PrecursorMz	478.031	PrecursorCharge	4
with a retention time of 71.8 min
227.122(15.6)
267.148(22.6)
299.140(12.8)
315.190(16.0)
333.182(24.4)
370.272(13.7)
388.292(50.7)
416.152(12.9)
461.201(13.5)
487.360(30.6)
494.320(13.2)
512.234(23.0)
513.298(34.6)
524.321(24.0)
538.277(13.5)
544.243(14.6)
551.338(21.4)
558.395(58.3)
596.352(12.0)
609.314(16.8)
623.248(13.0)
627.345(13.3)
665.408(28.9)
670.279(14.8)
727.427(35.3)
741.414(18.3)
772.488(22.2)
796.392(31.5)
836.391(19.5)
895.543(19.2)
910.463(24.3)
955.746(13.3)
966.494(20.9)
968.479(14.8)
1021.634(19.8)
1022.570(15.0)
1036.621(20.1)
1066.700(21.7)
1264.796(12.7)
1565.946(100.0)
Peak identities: y3 388.292; y4 487.360; int(PGIED) 512.234; y5 558.395; b6 741.414; y7 772.488; y16-H2O²⁺ 895.543; y14 1565.946
Match: TELLQRPGIEDVAVLKK 90%
Formula: C85H149N23O26 | Calculated monoisotopic mass: 1908.1044 Da | Matched intensity: 35% | Backbone bonds with an ion: 6 of 16 | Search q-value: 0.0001 | Source protein: Early endosome antigen 1 (EEA1, Q15075) | Protein's organism: Homo sapiens | Neutral mass: 1908.095 Da

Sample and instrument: Species: Homo sapiens. Proteolysis was carried out with trypsin. Acquisition instrument: timsTOF Pro 2.